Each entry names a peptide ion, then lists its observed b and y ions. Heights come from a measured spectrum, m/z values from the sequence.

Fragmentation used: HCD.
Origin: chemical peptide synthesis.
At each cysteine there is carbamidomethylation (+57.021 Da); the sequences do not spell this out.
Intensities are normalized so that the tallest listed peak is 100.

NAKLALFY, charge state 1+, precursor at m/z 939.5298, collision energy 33
mz: 182.0812, int: 8 = y1 | mz: 186.0873, int: 14 = b2 | mz: 314.1823, int: 33 = b3 | mz: 329.1496, int: 22 = y2 | mz: 427.2664, int: 93 = b4 | mz: 498.3035, int: 100 = b5 |
mz: 611.3875, int: 58 = b6 | mz: 754.4498, int: 9 = y6 | mz: 758.4559, int: 28 = b7

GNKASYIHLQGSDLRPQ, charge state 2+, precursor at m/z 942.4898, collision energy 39
mz: 147.0764, int: 10 = y1 | mz: 172.0717, int: 4 = b2 | mz: 244.1292, int: 50 = y2 | mz: 300.1666, int: 7 = b3 | mz: 371.2037, int: 17 = b4 | mz: 400.2303, int: 5 = y3 |
mz: 458.2358, int: 7 = b5 | mz: 513.3143, int: 100 = y4 | mz: 575.8018, int: 4 = y10++ | mz: 621.2991, int: 7 = b6 | mz: 628.3413, int: 3 = y5 | mz: 715.3734, int: 3 = y6 |
mz: 734.3832, int: 4 = b7 | mz: 772.3948, int: 21 = y7 | mz: 871.4421, int: 5 = b8 | mz: 900.4534, int: 23 = y8 | mz: 984.5261, int: 2 = b9 | mz: 1013.5374, int: 30 = y9 |
mz: 1150.5963, int: 45 = y10 | mz: 1263.6804, int: 15 = y11 | mz: 1426.7438, int: 9 = y12 | mz: 1513.7758, int: 11 = y13 | mz: 1584.8129, int: 6 = y14

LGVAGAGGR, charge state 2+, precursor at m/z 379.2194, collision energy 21
mz: 171.1128, int: 19 = b2 | mz: 244.6324, int: 1 = y6++ | mz: 270.1812, int: 30 = b3 | mz: 289.1619, int: 8 = y3 | mz: 294.1666, int: 16 = y7++ | mz: 322.6774, int: 1 = y8++ |
mz: 341.2183, int: 11 = b4 | mz: 360.1990, int: 9 = y4 | mz: 398.2398, int: 1 = b5 | mz: 417.2205, int: 76 = y5 | mz: 469.2769, int: 2 = b6 | mz: 488.2576, int: 100 = y6 |
mz: 587.3260, int: 17 = y7 | mz: 644.3475, int: 41 = y8

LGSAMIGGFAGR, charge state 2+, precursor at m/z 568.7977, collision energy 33
mz: 171.1128, int: 11 = b2 | mz: 175.1190, int: 3 = y1 | mz: 232.1404, int: 3 = y2 | mz: 258.1448, int: 11 = b3 | mz: 303.1775, int: 3 = y3 | mz: 329.1819, int: 7 = b4 |
mz: 404.7104, int: 1 = y8++ | mz: 450.2459, int: 3 = y4 | mz: 460.2224, int: 11 = b5 | mz: 507.2674, int: 13 = y5 | mz: 564.2889, int: 100 = y6 | mz: 573.3065, int: 2 = b6 |
mz: 677.3729, int: 63 = y7 | mz: 808.4134, int: 34 = y8 | mz: 879.4506, int: 11 = y9 | mz: 966.4825, int: 8 = y10 | mz: 1023.5040, int: 14 = y11

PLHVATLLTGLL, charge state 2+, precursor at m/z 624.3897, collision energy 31
mz: 132.1019, int: 46 = y1 | mz: 211.1441, int: 8 = b2 | mz: 245.1860, int: 44 = y2 | mz: 302.2074, int: 8 = y3 | mz: 348.2030, int: 14 = b3 | mz: 366.7238, int: 18 = b7++ |
mz: 403.2551, int: 11 = y4 | mz: 423.2658, int: 15 = b8++ | mz: 447.2714, int: 14 = b4 | mz: 473.7896, int: 13 = b9++ | mz: 502.3004, int: 30 = b10++ | mz: 516.3392, int: 6 = y5 |
mz: 518.3085, int: 17 = b5 | mz: 619.3562, int: 21 = b6 | mz: 732.4403, int: 66 = b7 | mz: 845.5244, int: 55 = b8 | mz: 946.5720, int: 35 = b9 | mz: 1003.5935, int: 100 = b10 |
mz: 1116.6776, int: 17 = b11

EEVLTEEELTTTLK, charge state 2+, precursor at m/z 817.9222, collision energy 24
mz: 147.1128, int: 5 = y1 | mz: 259.0925, int: 47 = b2 | mz: 260.1969, int: 4 = y2 | mz: 358.1609, int: 53 = b3 | mz: 361.2445, int: 8 = y3 | mz: 462.2922, int: 14 = y4 |
mz: 471.2449, int: 14 = b4 | mz: 563.3399, int: 17 = y5 | mz: 572.2926, int: 9 = b5 | mz: 582.8033, int: 6 = y10++ | mz: 639.3454, int: 8 = y11++ | mz: 676.4240, int: 12 = y6 |
mz: 688.8796, int: 9 = y12++ | mz: 701.3352, int: 4 = b6 | mz: 805.4666, int: 18 = y7 | mz: 830.3778, int: 3 = b7 | mz: 934.5092, int: 35 = y8 | mz: 959.4204, int: 3 = b8 |
mz: 1063.5518, int: 51 = y9 | mz: 1072.5045, int: 2 = b9 | mz: 1164.5994, int: 100 = y10 | mz: 1173.5521, int: 1 = b10 | mz: 1277.6835, int: 50 = y11 | mz: 1376.7520, int: 14 = y12

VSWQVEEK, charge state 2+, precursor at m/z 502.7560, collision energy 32
mz: 147.1128, int: 44 = y1 | mz: 187.1077, int: 39 = b2 | mz: 276.1554, int: 27 = y2 | mz: 373.1870, int: 6 = b3 | mz: 405.1980, int: 22 = y3 | mz: 409.7058, int: 12 = y6++ |
mz: 501.2456, int: 9 = b4 | mz: 504.2664, int: 52 = y4 | mz: 632.3250, int: 52 = y5 | mz: 818.4043, int: 75 = y6 | mz: 905.4363, int: 100 = y7

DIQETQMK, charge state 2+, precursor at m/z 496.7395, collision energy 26
mz: 147.1128, int: 6 = y1 | mz: 229.1183, int: 24 = b2 | mz: 278.1533, int: 11 = y2 | mz: 357.1768, int: 6 = b3 | mz: 382.6840, int: 15 = y6++ | mz: 406.2119, int: 5 = y3 |
mz: 439.2260, int: 3 = y7++ | mz: 507.2596, int: 24 = y4 | mz: 636.3021, int: 46 = y5 | mz: 764.3607, int: 100 = y6

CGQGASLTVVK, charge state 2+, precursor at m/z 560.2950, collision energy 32
mz: 147.1128, int: 38 = y1 | mz: 218.0594, int: 45 = b2 | mz: 246.1812, int: 33 = y2 | mz: 345.2496, int: 15 = y3 | mz: 346.1180, int: 39 = b3 | mz: 403.1394, int: 4 = b4 |
mz: 446.2973, int: 22 = y4 | mz: 451.7689, int: 3 = y9++ | mz: 474.1765, int: 3 = b5 | mz: 559.3813, int: 13 = y5 | mz: 646.4134, int: 39 = y6 | mz: 717.4505, int: 21 = y7 |
mz: 774.4720, int: 100 = y8 | mz: 775.3403, int: 3 = b8 | mz: 902.5306, int: 18 = y9 | mz: 959.5520, int: 20 = y10

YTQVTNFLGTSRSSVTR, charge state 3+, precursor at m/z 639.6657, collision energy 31
mz: 175.1190, int: 12 = y1 | mz: 265.1183, int: 10 = b2 | mz: 276.1666, int: 2 = y2 | mz: 393.1768, int: 6 = b3 | mz: 396.7198, int: 1 = y7++ | mz: 447.2436, int: 2 = y8++ |
mz: 475.7543, int: 14 = y9++ | mz: 492.2453, int: 2 = b4 | mz: 532.2964, int: 12 = y10++ | mz: 549.2991, int: 3 = y5 | mz: 605.8306, int: 13 = y11++ | mz: 662.8521, int: 22 = y12++ |
mz: 713.3759, int: 100 = y13++ | mz: 762.9101, int: 73 = y14++ | mz: 821.4152, int: 1 = b15++ | mz: 826.9394, int: 64 = y15++ | mz: 877.4632, int: 17 = y16++ | mz: 950.5014, int: 1 = y9 |
mz: 967.4883, int: 2 = b8 | mz: 1024.5098, int: 3 = b9 | mz: 1125.5575, int: 3 = b10